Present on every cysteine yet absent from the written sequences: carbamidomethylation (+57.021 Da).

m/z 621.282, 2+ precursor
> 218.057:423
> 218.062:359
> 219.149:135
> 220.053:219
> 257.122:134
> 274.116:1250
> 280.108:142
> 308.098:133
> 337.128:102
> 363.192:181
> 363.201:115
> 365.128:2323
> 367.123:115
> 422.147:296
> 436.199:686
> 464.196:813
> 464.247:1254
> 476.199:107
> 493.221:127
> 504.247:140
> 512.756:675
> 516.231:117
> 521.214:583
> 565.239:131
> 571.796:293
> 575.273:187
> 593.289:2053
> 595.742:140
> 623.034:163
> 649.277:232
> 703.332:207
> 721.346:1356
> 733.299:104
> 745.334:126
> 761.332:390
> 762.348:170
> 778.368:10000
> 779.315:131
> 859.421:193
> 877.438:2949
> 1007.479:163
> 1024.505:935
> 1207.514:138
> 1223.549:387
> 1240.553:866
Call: GCFVGQETTSR
Posterior probability: 99%
Alternative assignments: none
Modifications: only the fixed ones; Bonds covered: 7 of 10; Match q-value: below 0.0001; Source protein: Aminomethyltransferase family protein (CCNA_00389, A0A0H3C3H4); Observed mass: 1240.549 Da; Residues whose order the peaks leave open: G1-C2, T9-R11
Annotation: y7 at 778.368, y8 at 877.438, b3 at 365.128, y5 at 593.289, y6 at 721.346, y4 at 464.247, y9 at 1024.505, b4 at 464.196, a4 at 436.199, y9^2 at 512.756, b5 at 521.214, b2 at 218.057, b6 at 649.277, y6-18 at 703.332, y8-18 at 859.421, y5-18 at 575.273, y9-17 at 1007.479, y9-17^2 at 504.247, a5 at 493.221, y3 at 363.201

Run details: The sample was taken from Caulobacter vibrioides NA1000. Experimental condition: strain: NA1000; medium: PYE. Digestion: trypsin. Note that the instrument was timsTOF Pro.